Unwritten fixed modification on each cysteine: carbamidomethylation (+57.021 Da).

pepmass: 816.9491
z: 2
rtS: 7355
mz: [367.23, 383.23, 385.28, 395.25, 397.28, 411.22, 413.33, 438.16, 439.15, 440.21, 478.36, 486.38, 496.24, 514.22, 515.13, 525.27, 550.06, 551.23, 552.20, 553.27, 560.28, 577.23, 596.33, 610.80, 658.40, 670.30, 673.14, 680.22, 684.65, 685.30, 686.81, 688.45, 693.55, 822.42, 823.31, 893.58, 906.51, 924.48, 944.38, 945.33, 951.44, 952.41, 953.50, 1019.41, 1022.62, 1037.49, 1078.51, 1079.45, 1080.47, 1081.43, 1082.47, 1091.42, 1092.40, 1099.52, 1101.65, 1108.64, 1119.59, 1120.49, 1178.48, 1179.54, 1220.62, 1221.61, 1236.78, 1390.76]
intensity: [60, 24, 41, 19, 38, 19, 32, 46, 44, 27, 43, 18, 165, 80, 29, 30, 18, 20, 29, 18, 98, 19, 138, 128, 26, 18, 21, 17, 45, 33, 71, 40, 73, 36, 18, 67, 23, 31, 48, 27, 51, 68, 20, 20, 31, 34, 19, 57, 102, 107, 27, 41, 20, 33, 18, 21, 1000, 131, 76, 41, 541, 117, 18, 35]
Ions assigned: a4+ at 385.28 | b4-H2O+ at 395.25 | y3+ at 397.28 | b4+ at 413.33 | b5-H2O+ at 496.24 | b5+ at 514.22 | b5+ iso1 at 515.13 | y4+ at 525.27 | y10++ at 560.28 | y5+ at 596.33 | y11++ at 610.80 | y7+ at 822.42 | y7+ iso1 at 823.31 | y8+ at 893.58 | b9-H2O+ at 906.51 | b9+ at 924.48 | y9+ at 1022.62 | b10+ at 1037.49 | b11+ at 1108.64 | y10+ at 1119.59 | y10+ iso1 at 1120.49 | y11+ at 1220.62 | y11+ iso1 at 1221.61 | y13+ at 1390.76
Sequence: ELGITPEALIAQSYK - 0.99
Molecular formula: C74H121N17O24 | Calculated monoisotopic mass: 1631.8770 Da | Bond coverage: 10 of 14 | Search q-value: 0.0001 | Source protein: Methionine--tRNA ligase (metG, Q6MMA3) | Position in protein: 64-78 | Protein's organism: Bdellovibrio bacteriovorus | Measured neutral mass: 1631.884 Da

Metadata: Conditions of this sample: organism: Bdellovibrio bacteriovorus; material: cells; extract: sucrose gradient top fraction (soluble cytosolic proteins); method: LTQ Orbitrap Velos, CID, 120 min stepped gradient. Digestion of the proteins employed trypsin. Spectra were acquired by CID fragmentation. MS2 resolution: low (0.5 m/z tolerance).